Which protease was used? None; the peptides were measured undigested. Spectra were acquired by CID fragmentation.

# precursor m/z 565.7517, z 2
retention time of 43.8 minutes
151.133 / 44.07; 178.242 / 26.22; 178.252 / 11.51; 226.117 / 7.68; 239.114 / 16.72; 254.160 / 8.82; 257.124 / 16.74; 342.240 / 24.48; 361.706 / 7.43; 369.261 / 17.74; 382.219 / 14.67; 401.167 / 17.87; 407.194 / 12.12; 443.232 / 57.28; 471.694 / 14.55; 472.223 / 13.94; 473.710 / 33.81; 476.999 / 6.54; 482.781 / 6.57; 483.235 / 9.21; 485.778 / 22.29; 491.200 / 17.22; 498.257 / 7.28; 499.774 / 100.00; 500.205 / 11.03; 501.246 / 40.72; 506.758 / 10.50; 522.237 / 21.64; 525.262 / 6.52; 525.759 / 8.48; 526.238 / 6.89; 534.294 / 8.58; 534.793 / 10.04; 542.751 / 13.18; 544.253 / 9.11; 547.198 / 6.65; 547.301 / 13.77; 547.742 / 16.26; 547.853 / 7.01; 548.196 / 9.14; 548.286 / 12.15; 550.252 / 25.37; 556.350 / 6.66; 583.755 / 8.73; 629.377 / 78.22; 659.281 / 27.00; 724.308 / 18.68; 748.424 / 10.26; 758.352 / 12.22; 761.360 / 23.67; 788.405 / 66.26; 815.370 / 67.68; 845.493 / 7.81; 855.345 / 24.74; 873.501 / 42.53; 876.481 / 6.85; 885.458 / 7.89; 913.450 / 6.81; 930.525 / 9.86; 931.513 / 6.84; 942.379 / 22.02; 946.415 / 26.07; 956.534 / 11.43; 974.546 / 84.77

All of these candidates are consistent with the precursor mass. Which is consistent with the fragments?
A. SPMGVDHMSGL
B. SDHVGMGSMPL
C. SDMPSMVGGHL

A, peptide SPMGVDHMSGL. For the b and y ions, the match counts are 14 for A, 2 for B and 2 for C.

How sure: high
Explained peaks: 407.194 y4, 544.253 y5, 659.281 y6, 758.352 y7, 815.370 y8, 946.415 y9, 473.710 y9++, 522.237 y10++, 472.223 b5, 724.308 b7, 855.345 b8, 942.379 b9, 471.694 b9++, 500.205 b10++, 491.200 b10-H2O++
Further peaks fit a co-eluting peptide: RVLPYPFTH (2+), giving 257.124 y2, 369.261 b3, 501.246 y4, 629.377 b5, 761.360 y6, 873.501 b7, 974.546 b8